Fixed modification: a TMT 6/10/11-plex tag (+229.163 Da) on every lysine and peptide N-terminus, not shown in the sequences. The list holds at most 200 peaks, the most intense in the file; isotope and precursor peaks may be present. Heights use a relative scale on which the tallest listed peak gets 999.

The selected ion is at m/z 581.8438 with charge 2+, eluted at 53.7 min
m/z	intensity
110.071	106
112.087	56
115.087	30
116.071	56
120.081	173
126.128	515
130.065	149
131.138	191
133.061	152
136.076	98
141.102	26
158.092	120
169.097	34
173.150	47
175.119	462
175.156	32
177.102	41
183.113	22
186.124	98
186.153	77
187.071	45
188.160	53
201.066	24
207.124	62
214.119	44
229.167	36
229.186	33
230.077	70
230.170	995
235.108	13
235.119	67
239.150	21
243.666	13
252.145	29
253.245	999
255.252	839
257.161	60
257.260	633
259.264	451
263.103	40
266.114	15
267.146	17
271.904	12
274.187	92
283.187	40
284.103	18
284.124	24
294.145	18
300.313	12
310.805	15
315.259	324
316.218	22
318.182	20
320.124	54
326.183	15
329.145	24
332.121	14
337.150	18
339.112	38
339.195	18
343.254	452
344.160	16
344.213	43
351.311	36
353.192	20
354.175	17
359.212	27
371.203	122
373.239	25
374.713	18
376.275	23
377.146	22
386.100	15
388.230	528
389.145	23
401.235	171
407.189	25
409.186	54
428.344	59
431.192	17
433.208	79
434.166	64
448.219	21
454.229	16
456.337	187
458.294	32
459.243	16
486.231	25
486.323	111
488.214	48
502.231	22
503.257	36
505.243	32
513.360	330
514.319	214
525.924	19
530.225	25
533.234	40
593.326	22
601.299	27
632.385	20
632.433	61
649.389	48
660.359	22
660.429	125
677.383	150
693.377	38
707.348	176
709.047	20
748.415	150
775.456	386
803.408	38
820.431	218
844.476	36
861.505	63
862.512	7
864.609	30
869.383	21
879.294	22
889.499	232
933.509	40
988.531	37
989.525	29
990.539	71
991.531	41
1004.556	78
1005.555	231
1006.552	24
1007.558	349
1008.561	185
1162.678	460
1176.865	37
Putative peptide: IIGFDNVR (confidence 99%)
Mods: only the fixed ones | Elemental formula: C50[13C]4H88N13[15N]O14 | Precursor error: +1.8 ppm | Explained intensity: 47%
Explained peaks: 112.087 [imm. R-NH3], 120.081 [imm. F], 126.128 [reporter ion], 131.138 [reporter ion], 158.092 [y1-NH3], 175.119 [y1], 230.170 [intact tag], 257.161 [y2-NH3], 274.187 [y2], 315.259 [a1], 318.182 [internal IGF], 320.124 [internal GFD], 329.145 [internal DNV], 343.254 [b1], 354.175 [y6++], 371.203 [y3-NH3], 377.146 [internal FDN], 388.230 [y3], 428.344 [a2], 433.208 [internal IGFD], 434.166 [internal GFDN], 456.337 [b2], 486.231 [y4-NH3], 503.257 [y4], 513.360 [b3], 632.433 [a4], 660.429 [b4], 707.348 [y6], 775.456 [b5], 803.408 [y7-NH3], 820.431 [y7], 861.505 [a6], 862.512 [a6 isotope], 889.499 [b6], 1162.678 [parent]

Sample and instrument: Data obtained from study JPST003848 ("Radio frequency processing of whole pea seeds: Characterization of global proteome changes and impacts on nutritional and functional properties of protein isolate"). The sample comes from Lathyrus oleraceus subsp. oleraceus. Recorded for this sample: material: seed protein isolate. Protein digestion was performed with trypsin. Recorded on Q Exactive.